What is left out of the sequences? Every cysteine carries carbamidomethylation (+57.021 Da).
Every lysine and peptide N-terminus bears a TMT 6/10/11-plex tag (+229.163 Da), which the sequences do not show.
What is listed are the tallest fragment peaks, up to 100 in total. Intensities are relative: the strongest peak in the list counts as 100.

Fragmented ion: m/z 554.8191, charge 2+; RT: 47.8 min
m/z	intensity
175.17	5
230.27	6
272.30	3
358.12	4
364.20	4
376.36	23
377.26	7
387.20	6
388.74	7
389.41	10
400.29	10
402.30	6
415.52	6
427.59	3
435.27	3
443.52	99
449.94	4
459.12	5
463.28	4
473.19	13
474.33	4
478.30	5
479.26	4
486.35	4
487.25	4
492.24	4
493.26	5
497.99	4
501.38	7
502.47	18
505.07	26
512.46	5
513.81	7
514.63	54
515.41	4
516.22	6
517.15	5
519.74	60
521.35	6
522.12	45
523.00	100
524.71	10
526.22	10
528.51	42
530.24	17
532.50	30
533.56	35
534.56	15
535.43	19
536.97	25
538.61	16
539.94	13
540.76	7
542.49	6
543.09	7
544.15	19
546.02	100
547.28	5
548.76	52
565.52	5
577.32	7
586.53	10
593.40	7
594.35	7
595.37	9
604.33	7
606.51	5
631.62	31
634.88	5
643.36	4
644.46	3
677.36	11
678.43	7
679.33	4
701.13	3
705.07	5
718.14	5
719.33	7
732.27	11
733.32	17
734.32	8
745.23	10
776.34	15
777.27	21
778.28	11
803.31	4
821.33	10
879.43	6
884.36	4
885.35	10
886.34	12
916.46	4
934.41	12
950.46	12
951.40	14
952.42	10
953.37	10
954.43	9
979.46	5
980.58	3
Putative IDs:
1. FQTQSLR | fairly confident, 90%
Molecular formula: C46[13C]4H82N13[15N]O14
Calculated monoisotopic mass: 1107.6239 Da
Mass error: -0.3 ppm
Backbone bonds with an ion: 4 of 6
Protein match: Multiple C2 and transmembrane domain-containing protein 1 (Mctp1, E9PV86)
Protein positions: 403-409
Residues whose order the peaks leave open: T3-S5
Interpreted peaks: {"y1": 175.17, "y4-NH3": 486.35, "b2": 505.07, "precursor-H2O^2": 546.02, "y5": 604.33, "y6": 732.27, "b5": 821.33, "b6-H2O": 916.46, "b6": 934.41}

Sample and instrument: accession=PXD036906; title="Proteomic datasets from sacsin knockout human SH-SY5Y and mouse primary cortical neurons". Species of origin: Mus musculus. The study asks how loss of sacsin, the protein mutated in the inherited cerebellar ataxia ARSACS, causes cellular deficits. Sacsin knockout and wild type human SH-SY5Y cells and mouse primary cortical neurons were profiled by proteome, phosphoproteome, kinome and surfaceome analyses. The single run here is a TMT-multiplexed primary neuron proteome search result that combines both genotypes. The sample was digested using trypsin. Fragmentation method: CID. Low-resolution MS/MS; allow 0.5 m/z on fragment masses.